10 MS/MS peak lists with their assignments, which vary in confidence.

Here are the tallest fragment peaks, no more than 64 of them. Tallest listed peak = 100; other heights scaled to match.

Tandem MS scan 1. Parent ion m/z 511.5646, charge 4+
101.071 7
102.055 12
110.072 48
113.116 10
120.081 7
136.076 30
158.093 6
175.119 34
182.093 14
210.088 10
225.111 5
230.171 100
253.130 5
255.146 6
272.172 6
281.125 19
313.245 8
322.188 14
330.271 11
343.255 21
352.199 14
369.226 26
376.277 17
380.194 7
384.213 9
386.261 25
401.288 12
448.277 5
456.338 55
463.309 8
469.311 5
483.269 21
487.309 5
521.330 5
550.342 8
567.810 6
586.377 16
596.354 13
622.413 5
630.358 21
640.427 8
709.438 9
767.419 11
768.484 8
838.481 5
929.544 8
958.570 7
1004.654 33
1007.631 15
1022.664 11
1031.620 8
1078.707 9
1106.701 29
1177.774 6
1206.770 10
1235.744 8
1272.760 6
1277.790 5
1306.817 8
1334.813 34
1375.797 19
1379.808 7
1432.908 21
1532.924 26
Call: VK[TMT6plex]EYK[TMT6plex]VEILNPPR 99%
Matched intensity: 41%; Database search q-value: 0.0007; From protein: Ubiquitin-like domain-containing CTD phosphatase 1 (UBLCP1, Q8WVY7); Position in protein: 122-134
Assigned peaks:
y(1): 175.119
y(2): 272.172
y(3): 369.226
y(4): 483.269
y(5): 596.354
y(6): 709.438
y(7): 838.481
b(3): 586.377
b(5): 1106.701
b(7): 1334.813
y(1)-NH3: 158.093
y(2)-NH3: 255.146
y(3)-NH3: 352.199
y(9)-NH3: 1277.790
a(5): 1078.707
a(7): 1306.817
int. K[TMT6plex]EYK[TMT6plex]: 1007.631
imm. E: 102.055
imm. Y: 136.076
tag ion: 230.171

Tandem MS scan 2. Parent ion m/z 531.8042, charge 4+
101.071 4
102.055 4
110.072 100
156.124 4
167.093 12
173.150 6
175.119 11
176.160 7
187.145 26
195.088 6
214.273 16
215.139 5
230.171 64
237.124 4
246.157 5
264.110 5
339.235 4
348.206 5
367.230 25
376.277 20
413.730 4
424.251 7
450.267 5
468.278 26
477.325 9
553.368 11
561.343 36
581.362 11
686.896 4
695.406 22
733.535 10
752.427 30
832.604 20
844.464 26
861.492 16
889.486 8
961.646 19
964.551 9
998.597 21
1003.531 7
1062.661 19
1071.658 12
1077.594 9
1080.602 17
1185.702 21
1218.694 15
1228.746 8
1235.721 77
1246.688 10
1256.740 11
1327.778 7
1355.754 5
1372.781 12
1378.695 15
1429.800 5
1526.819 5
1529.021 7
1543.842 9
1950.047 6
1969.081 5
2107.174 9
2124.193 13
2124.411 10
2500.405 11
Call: [TMT6plex]-HTINGHNC[Carbamidomethyl]EVK[TMT6plex]K[TMT6plex] 99%
Matched intensity: 67%; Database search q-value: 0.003; From protein: Heterogeneous nuclear ribonucleoprotein A3 (HNRNPA3, P51991); Position in protein: 189-200
Assigned peaks:
y(1): 376.277
y(2): 733.535
y(3): 832.604
y(4): 961.646
y(5)++: 561.343
y(6): 1235.721
y(7): 1372.781
y(7)++: 686.896
y(8): 1429.800
y(9): 1543.842
b(1): 367.230
b(2): 468.278
b(3): 581.362
b(4): 695.406
b(4)++: 348.206
b(5): 752.427
b(6): 889.486
b(7): 1003.531
y(6)-NH3: 1218.694
y(7)-NH3: 1355.754
y(9)-NH3: 1526.819
b(2)-H2O: 450.267
a(1): 339.235
a(3): 553.368
a(6): 861.492
precursor: 2124.193
int. GH-CO: 167.093
int. TI-CO: 187.145
int. GH: 195.088
int. TI: 215.139
imm. E: 102.055
imm. H: 110.072
tag ion: 230.171

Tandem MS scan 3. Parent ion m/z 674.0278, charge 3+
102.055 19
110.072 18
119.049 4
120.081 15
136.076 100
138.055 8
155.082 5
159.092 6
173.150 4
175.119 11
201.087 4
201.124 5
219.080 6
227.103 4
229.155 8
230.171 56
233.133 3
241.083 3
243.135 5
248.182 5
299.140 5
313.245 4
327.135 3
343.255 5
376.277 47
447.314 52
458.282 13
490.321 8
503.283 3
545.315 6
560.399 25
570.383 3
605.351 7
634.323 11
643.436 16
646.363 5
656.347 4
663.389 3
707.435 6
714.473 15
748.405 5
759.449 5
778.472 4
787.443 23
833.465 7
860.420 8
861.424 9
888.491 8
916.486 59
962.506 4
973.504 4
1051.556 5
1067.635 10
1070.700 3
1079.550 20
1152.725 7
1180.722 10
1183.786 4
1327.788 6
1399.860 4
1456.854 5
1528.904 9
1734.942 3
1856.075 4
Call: [TMT6plex]-K[Succinyl]SEIEYYAM[Oxidation]LAK[TMT6plex] 90%
Matched intensity: 67%; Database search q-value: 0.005; From protein: Large ribosomal subunit protein eL30 (RPL30, P62888); Position in protein: 57-68
Assigned peaks:
y(1): 376.277
y(2): 447.314
y(3): 560.399
y(4): 707.435
y(5): 778.472
b(1): 458.282
b(2): 545.315
b(4): 787.443
b(5): 916.486
b(6): 1079.550
y(4)-CH4SO: 643.436
y(5)-CH4SO: 714.473
b(3)-H2O: 656.347
a(3): 646.363
a(4): 759.449
a(5): 888.491
a(6): 1051.556
int. AM[Oxidation]: 219.080
int. EI: 243.135
int. YY-CO: 299.140
int. YY: 327.135
imm. E: 102.055
imm. Y: 136.076
tag ion: 230.171

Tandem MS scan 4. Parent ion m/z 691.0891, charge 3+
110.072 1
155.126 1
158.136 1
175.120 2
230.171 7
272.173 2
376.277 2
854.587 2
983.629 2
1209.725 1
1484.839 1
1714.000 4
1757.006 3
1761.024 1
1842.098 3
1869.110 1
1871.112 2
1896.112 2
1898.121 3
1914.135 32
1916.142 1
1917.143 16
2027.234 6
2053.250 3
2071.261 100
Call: [TMT6plex]-K[TMT6plex]SSTPEEVK[TMT6plex]K[TMT6plex] plus a sodium ion in place of a proton (+21.982 Da), site not determined 40%
Assigned peaks:
y(1): 376.277
y(4): 983.629
y(6): 1209.725
y(9): 1484.839
precursor: 2071.261
tag ion: 230.171

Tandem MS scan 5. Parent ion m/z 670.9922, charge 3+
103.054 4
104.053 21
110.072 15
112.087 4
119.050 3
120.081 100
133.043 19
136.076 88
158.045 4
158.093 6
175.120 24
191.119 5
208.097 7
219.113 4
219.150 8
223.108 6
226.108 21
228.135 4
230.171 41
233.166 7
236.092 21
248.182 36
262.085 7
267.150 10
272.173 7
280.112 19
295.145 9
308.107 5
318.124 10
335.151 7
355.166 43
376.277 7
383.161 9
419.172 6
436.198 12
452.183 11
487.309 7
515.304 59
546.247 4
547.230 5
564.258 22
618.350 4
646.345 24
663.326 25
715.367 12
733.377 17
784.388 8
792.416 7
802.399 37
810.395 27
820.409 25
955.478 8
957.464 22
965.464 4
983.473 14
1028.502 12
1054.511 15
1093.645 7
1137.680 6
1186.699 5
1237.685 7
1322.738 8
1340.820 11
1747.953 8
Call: [TMT6plex]-GK[Succinyl]MSSYAFFVQTC[Carbamidomethyl]R 90%
Matched intensity: 71%; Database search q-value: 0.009
Assigned peaks:
y(1): 175.120
y(2): 335.151
y(3): 436.198
y(4): 564.258
y(5): 663.326
y(6): 810.395
y(7): 957.464
y(8): 1028.502
b(2): 515.304
b(3): 646.345
b(4): 733.377
b(5): 820.409
b(6): 983.473
b(7): 1054.511
y(1)-NH3: 158.093
y(2)-NH3: 318.124
y(3)-NH3: 419.172
y(4)-H2O: 546.247
y(4)-NH3: 547.230
b(4)-H2O: 715.367
b(5)-H2O: 802.399
b(6)-H2O: 965.464
a(2): 487.309
a(3): 618.350
a(5): 792.416
a(6): 955.478
int. AF-CO: 191.119
int. AF: 219.113
int. VQ: 228.135
int. TC[Carbamidomethyl]: 262.085
int. FF-CO: 267.150
int. FF: 295.145
imm. M: 104.053
imm. R-NH3: 112.087
imm. F: 120.081
imm. C(cam): 133.043
imm. Y: 136.076
tag ion: 230.171

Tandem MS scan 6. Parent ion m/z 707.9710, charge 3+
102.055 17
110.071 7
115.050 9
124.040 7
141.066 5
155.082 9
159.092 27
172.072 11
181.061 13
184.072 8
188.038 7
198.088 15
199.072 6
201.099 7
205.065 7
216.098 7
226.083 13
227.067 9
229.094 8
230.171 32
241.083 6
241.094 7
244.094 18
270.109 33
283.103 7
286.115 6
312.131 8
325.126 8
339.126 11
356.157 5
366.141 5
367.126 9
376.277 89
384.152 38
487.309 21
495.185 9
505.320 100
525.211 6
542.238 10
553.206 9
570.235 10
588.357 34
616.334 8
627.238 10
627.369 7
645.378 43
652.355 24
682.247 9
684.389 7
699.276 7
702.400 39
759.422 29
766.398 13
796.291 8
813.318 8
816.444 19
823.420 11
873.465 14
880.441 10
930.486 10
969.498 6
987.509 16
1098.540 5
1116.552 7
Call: QDPGDNWEEGGGGGGGM[Oxidation]EK[TMT6plex] 99%
Matched intensity: 76%; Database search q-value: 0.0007; From protein: Protein CDV3 homolog (CDV3, Q9UKY7); Position in protein: 118-136
Assigned peaks:
y(1): 376.277
y(2): 505.320
y(3): 652.355
y(5): 766.398
y(6): 823.420
y(7): 880.441
b(2): 244.094
b(6): 627.238
b(7): 813.318
y(2)-H2O: 487.309
y(3)-CH4SO: 588.357
y(4)-CH4SO: 645.378
y(5)-CH4SO: 702.400
y(6)-CH4SO: 759.422
y(7)-CH4SO: 816.444
y(8)-CH4SO: 873.465
y(9)-CH4SO: 930.486
y(10)-CH4SO: 987.509
y(11)-CH4SO: 1116.552
b(2)-H2O: 226.083
b(2)-NH3: 227.067
b(5)-H2O: 495.185
b(7)-NH3: 796.291
a(2): 216.098
int. GGG: 172.072
int. GGGG: 229.094
int. DPG: 270.109
int. PGDN: 384.152
int. PGDNW: 570.235
int. PGDNWE: 699.276
imm. E: 102.055
imm. W: 159.092
tag ion: 230.171

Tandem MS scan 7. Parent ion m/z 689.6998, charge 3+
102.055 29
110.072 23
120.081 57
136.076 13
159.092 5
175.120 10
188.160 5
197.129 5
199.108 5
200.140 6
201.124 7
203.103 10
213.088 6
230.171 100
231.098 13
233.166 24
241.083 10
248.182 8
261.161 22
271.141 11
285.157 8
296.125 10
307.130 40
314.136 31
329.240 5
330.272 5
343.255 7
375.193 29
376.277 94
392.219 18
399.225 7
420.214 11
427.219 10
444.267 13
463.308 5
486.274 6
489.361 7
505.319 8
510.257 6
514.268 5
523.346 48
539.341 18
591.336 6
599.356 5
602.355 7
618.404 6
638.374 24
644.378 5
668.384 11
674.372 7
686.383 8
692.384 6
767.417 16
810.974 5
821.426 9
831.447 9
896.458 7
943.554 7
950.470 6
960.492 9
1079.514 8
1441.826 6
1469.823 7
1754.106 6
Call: LFVGNLPTDITEEDFK[TMT6plex] 90%
Matched intensity: 53%; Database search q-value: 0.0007; From protein: Paraspeckle component 1 (PSPC1, Q8WXF1); Position in protein: 84-99
Assigned peaks:
y(1): 376.277
y(2): 523.346
y(3): 638.374
y(4): 767.417
y(5): 896.458
b(2): 261.161
b(6): 644.378
b(5)-NH3: 514.268
a(2): 233.166
int. VGN: 271.141
int. GNL: 285.157
int. PTD-H2O: 296.125
int. PTD: 314.136
int. LPTD: 427.219
imm. E: 102.055
imm. F: 120.081
tag ion: 230.171

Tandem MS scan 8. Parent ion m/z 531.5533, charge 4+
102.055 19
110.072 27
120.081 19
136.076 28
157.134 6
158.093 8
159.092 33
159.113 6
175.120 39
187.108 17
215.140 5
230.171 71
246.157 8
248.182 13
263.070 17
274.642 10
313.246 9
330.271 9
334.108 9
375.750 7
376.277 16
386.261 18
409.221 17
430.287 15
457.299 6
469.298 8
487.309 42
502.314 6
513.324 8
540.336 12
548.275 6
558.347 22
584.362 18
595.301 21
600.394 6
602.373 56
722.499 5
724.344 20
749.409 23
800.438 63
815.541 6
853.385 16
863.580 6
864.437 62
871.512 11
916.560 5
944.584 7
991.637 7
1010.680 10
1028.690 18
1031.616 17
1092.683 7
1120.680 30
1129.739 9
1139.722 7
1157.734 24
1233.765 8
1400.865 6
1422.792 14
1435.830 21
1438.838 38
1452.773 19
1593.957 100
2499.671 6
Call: EK[TMT6plex]AIK[TMT6plex]ELEEWYAR 99%
Matched intensity: 38%; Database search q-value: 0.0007; From protein: Clathrin light chain A (CLTA, P09496); Position in protein: 137-149
Assigned peaks:
y(1): 175.120
y(2): 246.157
y(3): 409.221
y(4): 595.301
y(5): 724.344
y(6): 853.385
y(9): 1452.773
b(2): 487.309
b(3): 558.347
b(5): 1028.690
b(6): 1157.734
y(1)-NH3: 158.093
b(2)-H2O: 469.298
b(3)-H2O: 540.336
b(5)-H2O: 1010.680
b(6)-H2O: 1139.722
a(1): 102.055
a(6): 1129.739
int. IK[TMT6plex]E: 600.394
imm. Y: 136.076
imm. W: 159.092
tag ion: 230.171

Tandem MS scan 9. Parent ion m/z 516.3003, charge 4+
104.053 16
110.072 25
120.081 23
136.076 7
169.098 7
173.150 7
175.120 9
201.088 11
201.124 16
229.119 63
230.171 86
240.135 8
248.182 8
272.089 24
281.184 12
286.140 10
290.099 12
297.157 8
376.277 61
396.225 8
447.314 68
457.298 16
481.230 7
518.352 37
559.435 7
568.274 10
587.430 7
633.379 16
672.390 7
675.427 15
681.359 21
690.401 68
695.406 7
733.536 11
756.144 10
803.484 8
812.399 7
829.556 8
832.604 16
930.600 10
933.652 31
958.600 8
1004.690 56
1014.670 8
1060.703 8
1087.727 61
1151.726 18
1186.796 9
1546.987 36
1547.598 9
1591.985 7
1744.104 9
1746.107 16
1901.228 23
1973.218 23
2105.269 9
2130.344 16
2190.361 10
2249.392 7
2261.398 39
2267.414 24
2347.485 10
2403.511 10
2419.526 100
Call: LPAAGVGDMVM[Oxidation]ATVK[TMT6plex]K[TMT6plex] 95%
Matched intensity: 30%; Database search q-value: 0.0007; From protein: Large ribosomal subunit protein uL14 (RPL23, P62829); Position in protein: 52-67
Assigned peaks:
y(1): 376.277
y(2): 733.536
y(3): 832.604
y(4): 933.652
y(5): 1004.690
y(6): 1151.726
b(8): 681.359
b(9): 812.399
y(6)-CH4SO: 1087.727
y(7)-CH4SO: 1186.796
imm. M: 104.053
tag ion: 230.171

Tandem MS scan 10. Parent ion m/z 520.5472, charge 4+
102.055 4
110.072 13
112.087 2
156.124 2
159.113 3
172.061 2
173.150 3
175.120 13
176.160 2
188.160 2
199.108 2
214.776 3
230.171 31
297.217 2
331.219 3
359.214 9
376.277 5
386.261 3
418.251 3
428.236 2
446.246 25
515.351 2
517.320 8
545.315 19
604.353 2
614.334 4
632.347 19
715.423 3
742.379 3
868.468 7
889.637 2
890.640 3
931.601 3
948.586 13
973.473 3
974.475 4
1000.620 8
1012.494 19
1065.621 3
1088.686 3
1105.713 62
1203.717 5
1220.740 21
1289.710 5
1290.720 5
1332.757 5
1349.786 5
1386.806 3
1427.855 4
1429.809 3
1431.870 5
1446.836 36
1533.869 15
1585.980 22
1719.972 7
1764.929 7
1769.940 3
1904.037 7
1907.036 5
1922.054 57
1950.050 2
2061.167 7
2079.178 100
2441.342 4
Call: [TMT6plex]-ESVSPEDSEK[TMT6plex]K[TMT6plex]R isolated at M+1 99%
Matched intensity: 49%; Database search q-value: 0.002; From protein: Replication factor C subunit 1 (RFC1, P35251); Position in protein: 365-376
Assigned peaks:
y(1): 175.120
y(3): 889.637
y(3)+++: 297.217
y(5): 1105.713
y(6): 1220.740
y(7): 1349.786
y(8): 1446.836
y(9): 1533.869
y(11): 1719.972
b(1): 359.214
b(2): 446.246
b(3): 545.315
b(4): 632.347
b(7): 973.473
y(2)-NH3: 515.351
y(5)-NH3: 1088.686
y(6)-NH3: 1203.717
y(7)-NH3: 1332.757
y(8)-NH3: 1429.809
b(2)-H2O: 428.236
b(4)-H2O: 614.334
a(1): 331.219
a(2): 418.251
a(3): 517.320
a(4): 604.353
int. SEK[TMT6plex]K[TMT6plex]: 931.601
imm. E: 102.055
imm. R-NH3: 112.087
tag ion: 230.171
y(3) M+1: 890.640
b(7) M+1: 974.475

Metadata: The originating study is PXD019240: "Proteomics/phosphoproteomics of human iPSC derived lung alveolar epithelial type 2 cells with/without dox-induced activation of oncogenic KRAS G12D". In terms of species, the sample is from Homo sapiens. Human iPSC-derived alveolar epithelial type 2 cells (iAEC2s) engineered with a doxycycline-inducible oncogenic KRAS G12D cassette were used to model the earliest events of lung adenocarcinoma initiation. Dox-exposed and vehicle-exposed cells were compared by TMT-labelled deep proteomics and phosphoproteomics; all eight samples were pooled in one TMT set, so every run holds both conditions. Digestion protease: trypsin. Instrument for these spectra: Q Exactive HF-X. Fragment m/z values are singly charged equivalents where a charge could be assigned, and as recorded otherwise.